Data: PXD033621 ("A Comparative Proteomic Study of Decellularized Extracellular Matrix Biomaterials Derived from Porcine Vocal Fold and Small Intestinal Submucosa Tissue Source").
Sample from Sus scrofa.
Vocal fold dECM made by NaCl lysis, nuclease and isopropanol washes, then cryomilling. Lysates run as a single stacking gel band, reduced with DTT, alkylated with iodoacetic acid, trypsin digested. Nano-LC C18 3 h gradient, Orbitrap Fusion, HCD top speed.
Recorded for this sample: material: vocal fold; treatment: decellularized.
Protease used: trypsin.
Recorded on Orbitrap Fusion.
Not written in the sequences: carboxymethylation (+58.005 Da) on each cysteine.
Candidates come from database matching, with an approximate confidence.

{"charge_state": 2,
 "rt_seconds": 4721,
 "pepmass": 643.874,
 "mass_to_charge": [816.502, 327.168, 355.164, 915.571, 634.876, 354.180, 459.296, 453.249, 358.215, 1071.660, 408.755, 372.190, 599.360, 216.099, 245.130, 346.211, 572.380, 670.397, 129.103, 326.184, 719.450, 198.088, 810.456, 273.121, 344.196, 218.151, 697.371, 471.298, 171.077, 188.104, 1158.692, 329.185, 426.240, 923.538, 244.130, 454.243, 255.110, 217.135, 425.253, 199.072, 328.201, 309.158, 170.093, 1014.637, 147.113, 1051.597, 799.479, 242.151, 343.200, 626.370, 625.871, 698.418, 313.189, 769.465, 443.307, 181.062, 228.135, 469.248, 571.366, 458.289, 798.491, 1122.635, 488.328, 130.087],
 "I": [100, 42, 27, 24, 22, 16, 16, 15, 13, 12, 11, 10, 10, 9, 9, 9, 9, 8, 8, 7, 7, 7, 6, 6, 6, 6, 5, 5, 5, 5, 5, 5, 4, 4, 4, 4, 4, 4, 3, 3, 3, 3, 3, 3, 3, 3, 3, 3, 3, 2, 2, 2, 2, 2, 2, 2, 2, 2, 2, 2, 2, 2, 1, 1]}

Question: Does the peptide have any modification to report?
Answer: No modifications to list.

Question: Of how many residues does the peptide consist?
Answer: Its length is 12 residues.

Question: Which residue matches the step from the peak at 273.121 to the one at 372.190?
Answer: gap=99.069; residue=valine (V); residue mass=99.068

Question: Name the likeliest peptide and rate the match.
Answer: QSGVVPFILQAK (prob. 99%)

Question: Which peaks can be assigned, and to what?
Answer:
m/z 129.103: y(1)-18
m/z 130.087: y(1)-17
m/z 147.113: y(1)
m/z 188.104: a(2)
m/z 198.088: b(2)-18
m/z 199.072: b(2)-17
m/z 216.099: b(2)
m/z 217.135: internal PF-28
m/z 218.151: y(2)
m/z 242.151: internal LQ
m/z 244.130: internal SGV
m/z 245.130: internal PF
m/z 255.110: b(3)-18
m/z 273.121: b(3)
m/z 313.189: internal LQA
m/z 328.201: y(3)-18
m/z 329.185: y(3)-17
m/z 343.200: internal SGVV
m/z 344.196: a(4)
m/z 346.211: y(3)
m/z 354.180: b(4)-18
m/z 355.164: b(4)-17
m/z 358.215: internal PFI
m/z 372.190: b(4)
m/z 408.755: y(7)^2
m/z 453.249: b(5)-18
m/z 458.289: y(8)^2
m/z 459.296: y(4)
m/z 471.298: internal PFIL
m/z 572.380: y(5)
m/z 599.360: internal PFILQ
m/z 634.876: prec-18^2
m/z 670.397: internal PFILQA
m/z 697.371: b(7)-18
m/z 719.450: y(6)
m/z 799.479: y(7)-17
m/z 810.456: b(8)-18
m/z 816.502: y(7)
m/z 915.571: y(8)
m/z 923.538: b(9)-18
m/z 1014.637: y(9)
m/z 1051.597: b(10)-18
m/z 1071.660: y(10)
m/z 1122.635: b(11)-18
m/z 1158.692: y(11)

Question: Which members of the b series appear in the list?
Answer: b2, b3 and b4.

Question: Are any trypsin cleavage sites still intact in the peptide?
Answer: It has none.

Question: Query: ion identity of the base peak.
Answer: The signal at m/z 816.502 is annotated y(7): the last 7 residues (PFILQAK), charge 1+.

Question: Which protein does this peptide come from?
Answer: Collagen alpha-3(VI) chain (COL6A3, A0A8D0XST9), residues 964 to 975; the same sequence is also encoded elsewhere (other genes: 97).